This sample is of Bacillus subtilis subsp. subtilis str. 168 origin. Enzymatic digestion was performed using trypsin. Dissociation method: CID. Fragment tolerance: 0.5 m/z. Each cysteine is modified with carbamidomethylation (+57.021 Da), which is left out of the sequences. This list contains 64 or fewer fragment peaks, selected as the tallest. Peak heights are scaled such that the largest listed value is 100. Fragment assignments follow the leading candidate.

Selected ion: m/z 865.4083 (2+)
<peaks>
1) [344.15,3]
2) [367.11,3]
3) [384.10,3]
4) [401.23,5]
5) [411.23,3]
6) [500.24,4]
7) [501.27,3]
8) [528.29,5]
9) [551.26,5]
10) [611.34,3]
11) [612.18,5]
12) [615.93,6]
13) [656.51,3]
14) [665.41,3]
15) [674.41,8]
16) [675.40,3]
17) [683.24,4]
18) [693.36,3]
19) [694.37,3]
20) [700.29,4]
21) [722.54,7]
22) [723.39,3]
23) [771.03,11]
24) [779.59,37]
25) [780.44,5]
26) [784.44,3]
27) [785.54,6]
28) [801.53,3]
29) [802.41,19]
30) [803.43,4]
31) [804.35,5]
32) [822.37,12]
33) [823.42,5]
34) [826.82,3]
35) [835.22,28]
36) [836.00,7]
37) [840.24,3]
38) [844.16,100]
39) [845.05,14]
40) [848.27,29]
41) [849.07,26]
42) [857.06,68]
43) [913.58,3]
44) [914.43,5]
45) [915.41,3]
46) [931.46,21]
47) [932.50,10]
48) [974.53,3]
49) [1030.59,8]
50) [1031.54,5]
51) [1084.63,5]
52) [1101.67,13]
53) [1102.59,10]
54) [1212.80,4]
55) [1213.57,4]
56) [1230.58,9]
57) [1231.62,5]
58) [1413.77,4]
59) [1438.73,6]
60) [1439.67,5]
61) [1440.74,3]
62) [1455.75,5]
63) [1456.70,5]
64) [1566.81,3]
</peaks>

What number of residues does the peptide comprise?
It contains 15 residues.

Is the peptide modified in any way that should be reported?
Yes. To report: carbamylation on the N-terminus.

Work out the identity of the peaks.
674.41: y5, 802.41: y6 +Q, 931.46: y7 +E, 1030.59: y8 +V, 1101.67: y9 +A, 551.26: y9(2+), 1230.58: y10 +E, 615.93: y10(2+), 665.41: y11(2+) +V, 722.54: y13(2+) +GG, 779.59: y14(2+) +N, 344.15: b3 +[Carbamyl]-ENG, 401.23: b4 +G, 700.29: b7 +VEA, 1455.75: b13, 784.44: y6-H2O, 914.43: y7-NH3, 1084.63: y9-NH3, 384.10: b4-NH3, 611.34: b6-H2O, 612.18: b6-NH3, 683.24: b7-NH3, 1438.73: b13-NH3, 1566.81: b14-NH3, 675.40: y5 M+1, 803.43: y6 M+1, 915.41: y7-NH3 M+1, 932.50: y7 M+1, 1031.54: y8 M+1, 1102.59: y9 M+1, 1231.62: y10 M+1, 1439.67: b13-NH3 M+1

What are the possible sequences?
[Carbamyl]-ENGGVEAVEQRNEQK (fairly high)

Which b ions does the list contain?
b3, b4, b7 and b13.

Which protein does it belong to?
Phosphoserine aminotransferase (serC, P80862), residues 254 to 268.